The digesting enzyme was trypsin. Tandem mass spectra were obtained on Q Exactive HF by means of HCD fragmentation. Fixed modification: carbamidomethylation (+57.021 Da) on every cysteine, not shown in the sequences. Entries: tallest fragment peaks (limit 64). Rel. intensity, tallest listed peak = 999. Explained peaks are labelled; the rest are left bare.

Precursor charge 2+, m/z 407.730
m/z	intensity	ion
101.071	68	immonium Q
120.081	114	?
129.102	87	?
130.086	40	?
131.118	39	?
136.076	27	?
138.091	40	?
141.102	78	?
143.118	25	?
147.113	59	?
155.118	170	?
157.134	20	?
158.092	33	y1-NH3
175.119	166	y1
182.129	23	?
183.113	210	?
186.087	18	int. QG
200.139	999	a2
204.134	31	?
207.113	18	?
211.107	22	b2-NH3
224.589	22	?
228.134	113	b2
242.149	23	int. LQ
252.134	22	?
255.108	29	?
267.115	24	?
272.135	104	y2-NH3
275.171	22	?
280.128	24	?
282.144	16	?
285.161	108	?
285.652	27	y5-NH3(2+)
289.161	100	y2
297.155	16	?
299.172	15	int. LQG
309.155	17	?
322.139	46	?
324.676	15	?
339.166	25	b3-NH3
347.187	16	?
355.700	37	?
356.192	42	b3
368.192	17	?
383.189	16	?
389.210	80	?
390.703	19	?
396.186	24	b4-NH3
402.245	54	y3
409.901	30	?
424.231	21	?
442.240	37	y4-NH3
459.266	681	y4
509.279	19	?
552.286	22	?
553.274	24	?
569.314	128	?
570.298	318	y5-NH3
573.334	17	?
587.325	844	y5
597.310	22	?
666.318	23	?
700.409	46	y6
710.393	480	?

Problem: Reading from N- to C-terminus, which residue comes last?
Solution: R (arginine).

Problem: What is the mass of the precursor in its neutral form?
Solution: Evaluating 2 × (m/z − 1.00728) gives 813.445 Da.

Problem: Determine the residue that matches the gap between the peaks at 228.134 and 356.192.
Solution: It works out to 128.058, which fits glutamine (Q) (residue mass 128.059).

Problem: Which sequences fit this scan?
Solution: NLQGLNR (firm, 99%)

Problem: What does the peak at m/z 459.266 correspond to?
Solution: The ion y4 gives the peak at m/z 459.266; it corresponds to the last 4 residues (GLNR), charge 1+.

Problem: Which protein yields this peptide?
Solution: Protein TOC75-3, chloroplastic (TOC75-3, Q9STE8, Arabidopsis thaliana), residues 486 to 492 (not unique: other genes encoding it, 3).

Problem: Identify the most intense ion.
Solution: The peak at m/z 200.139 is the ion a2, which here means the first 2 residues (NL), charge 1+, minus CO.

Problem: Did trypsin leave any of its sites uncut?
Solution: There are none.